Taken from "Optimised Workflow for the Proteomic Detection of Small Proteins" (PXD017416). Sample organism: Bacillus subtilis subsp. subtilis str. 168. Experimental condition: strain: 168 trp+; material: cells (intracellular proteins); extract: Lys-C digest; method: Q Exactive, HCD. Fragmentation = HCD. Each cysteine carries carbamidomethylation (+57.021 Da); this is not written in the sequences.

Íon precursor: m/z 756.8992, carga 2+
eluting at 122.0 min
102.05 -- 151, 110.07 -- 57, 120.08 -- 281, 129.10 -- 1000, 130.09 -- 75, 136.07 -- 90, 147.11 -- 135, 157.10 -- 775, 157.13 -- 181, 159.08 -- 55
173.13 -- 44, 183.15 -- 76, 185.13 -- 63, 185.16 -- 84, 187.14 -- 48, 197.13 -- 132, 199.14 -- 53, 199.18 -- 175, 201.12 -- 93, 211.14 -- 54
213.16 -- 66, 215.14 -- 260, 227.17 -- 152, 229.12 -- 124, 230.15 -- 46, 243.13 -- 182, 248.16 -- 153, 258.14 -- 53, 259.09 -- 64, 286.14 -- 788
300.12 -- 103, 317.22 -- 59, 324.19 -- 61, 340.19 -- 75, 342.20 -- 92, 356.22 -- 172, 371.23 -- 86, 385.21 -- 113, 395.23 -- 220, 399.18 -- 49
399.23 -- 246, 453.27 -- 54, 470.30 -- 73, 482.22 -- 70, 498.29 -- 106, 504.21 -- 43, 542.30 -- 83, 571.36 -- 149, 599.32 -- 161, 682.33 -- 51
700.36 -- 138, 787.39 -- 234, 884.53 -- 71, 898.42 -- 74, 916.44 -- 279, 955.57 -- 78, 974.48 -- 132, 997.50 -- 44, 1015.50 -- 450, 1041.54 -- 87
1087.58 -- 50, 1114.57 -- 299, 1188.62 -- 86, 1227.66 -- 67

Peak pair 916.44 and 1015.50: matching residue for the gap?
The residue matching the gap of 99.06 is valine (V), residue mass 99.07.

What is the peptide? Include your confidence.
GVEIVVESTGFFTK
Certainty: high

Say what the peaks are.
Imm-E (102.05); Imm-F (120.08); a(2) (129.10); y(1)-NH3 (130.09); y(1) (147.11); b(2) (157.10); int(TG) (159.08); int(IV-CO) (185.16); int(VV) (199.14); int(VE-CO) (201.12); int(IV) (213.16); int(EI-CO) (215.14); int(VE) (229.12); y(2)-H2O (230.15); int(EI) (243.13); y(2) (248.16); a(3) (258.14); b(3) (286.14); int(VEI) (342.20); a(4) (371.23); y(3) (395.23); b(4) (399.23); a(5) (470.30); b(5) (498.29); y(4) (542.30); y(5) (599.32); y(6) (700.36); y(7) (787.39); y(8)-H2O (898.42); y(8) (916.44); y(9)-H2O (997.50); y(9) (1015.50); y(10) (1114.57); y(11) (1227.66)

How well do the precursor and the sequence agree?
The mass error is -2.2 ppm, as the calculated m/z is 756.9009.

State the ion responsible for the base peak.
The peak at m/z 129.10 comes from a(2), that is, the first 2 residues (GV), charge 1+, minus CO.

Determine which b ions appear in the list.
b2, b3, b4 and b5.

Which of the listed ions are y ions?
y1, y2, y3, y4, y5, y6, y7, y8, y9, y10 and y11.